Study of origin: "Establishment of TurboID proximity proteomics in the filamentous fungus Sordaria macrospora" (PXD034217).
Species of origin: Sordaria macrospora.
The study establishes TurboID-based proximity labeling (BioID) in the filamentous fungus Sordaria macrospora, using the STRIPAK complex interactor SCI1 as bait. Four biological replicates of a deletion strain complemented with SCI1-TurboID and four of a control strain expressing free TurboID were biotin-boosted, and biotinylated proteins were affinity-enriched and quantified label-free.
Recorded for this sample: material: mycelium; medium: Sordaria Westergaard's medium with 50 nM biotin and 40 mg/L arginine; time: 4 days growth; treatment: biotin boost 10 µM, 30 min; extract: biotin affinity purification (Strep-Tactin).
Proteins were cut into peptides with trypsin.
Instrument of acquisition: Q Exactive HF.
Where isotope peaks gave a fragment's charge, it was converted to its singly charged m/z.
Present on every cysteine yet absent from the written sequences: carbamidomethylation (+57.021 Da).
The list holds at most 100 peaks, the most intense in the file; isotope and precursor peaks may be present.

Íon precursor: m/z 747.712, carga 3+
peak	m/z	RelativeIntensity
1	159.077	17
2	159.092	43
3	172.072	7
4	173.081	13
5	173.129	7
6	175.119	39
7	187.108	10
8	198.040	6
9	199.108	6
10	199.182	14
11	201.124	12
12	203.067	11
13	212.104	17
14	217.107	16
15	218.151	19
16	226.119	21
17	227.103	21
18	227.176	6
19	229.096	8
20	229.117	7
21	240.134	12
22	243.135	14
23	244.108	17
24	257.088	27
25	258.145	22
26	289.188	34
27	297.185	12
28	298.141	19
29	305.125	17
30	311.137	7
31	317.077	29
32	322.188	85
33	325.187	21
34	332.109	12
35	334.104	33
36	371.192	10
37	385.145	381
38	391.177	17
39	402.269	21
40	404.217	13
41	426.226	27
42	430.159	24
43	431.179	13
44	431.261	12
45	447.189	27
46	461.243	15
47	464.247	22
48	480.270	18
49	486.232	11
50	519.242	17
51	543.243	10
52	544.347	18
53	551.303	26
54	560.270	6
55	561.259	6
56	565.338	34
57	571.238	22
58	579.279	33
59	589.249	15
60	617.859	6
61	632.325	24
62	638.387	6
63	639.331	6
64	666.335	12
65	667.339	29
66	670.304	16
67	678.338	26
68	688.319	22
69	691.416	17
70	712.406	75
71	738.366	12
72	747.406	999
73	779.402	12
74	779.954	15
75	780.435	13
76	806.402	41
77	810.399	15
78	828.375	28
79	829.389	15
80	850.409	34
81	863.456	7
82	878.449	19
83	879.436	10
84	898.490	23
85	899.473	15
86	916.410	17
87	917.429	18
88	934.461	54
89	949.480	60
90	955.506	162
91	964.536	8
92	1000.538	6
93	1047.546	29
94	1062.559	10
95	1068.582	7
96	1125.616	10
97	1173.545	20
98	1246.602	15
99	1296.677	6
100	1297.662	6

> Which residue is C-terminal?
K, lysine.

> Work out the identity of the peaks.
* 218.151 = y2
* 289.188 = y3
* 402.269 = y4
* 565.338 = y5
* 712.406 = y6
* 898.490 = y7
* 955.506 = y8
* 1068.582 = y9
* 1125.616 = y10
* 1296.677 = y12
* 159.077 = b2
* 258.145 = b3
* 589.249 = b6
* 688.319 = b7
* 1173.545 = b13
* 201.124 = y2-17
* 240.134 = b3-18
* 571.238 = b6-18
* 670.304 = b7-18
* 828.375 = b9-18
* 229.096 = GNG internal
* 332.109 = SDE internal
* 391.177 = GWF internal
* 431.179 = VSDE internal
* 159.092 = immonium W

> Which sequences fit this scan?
TGVSDEVGTVGNGLGWFYLAAK
Assignment confidence: secure, 99%